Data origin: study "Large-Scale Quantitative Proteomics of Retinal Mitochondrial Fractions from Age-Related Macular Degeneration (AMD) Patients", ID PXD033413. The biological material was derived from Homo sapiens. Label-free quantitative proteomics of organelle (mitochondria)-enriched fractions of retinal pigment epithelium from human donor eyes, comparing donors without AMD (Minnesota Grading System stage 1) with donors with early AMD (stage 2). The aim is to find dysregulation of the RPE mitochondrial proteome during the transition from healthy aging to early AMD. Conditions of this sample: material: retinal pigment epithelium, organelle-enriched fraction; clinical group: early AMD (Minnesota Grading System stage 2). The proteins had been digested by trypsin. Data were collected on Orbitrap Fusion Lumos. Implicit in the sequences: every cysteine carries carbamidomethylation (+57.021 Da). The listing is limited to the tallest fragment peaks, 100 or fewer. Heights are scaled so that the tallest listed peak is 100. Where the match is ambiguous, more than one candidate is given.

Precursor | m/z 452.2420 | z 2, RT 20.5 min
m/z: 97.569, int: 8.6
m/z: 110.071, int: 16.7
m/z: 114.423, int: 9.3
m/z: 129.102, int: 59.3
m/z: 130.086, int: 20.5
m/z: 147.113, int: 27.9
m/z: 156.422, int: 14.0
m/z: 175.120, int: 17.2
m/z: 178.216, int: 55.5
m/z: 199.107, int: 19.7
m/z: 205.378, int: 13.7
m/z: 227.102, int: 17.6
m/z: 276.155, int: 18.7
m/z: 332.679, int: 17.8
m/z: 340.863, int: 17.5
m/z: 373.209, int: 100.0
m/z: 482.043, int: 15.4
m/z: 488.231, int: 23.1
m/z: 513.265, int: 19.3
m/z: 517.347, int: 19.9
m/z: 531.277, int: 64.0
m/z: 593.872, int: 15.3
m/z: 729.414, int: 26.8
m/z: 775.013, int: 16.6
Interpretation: SSLKDPEK, 99%
Modifications: none
Elemental formula: C38H66N10O15
Calculated mass: 902.4709 Da
Precursor error: -1.6 ppm
Bond coverage: 5 of 7
From protein: D-beta-hydroxybutyrate dehydrogenase, mitochondrial (BDH1, Q02338)
Residues: 129-136
Species: Homo sapiens
Precursor neutral mass: 902.469 Da
Residues whose order the peaks leave open: L3-K4
What each peak is: 129.10 [y1-H2O]; 130.09 [y1-NH3]; 147.11 [y1]; 199.11 [PE-CO internal]; 227.10 [PE internal]; 276.16 [y2]; 373.21 [y3]; 488.23 [y4]; 513.27 [b5-H2O]; 531.28 [b5]; 729.41 [y6]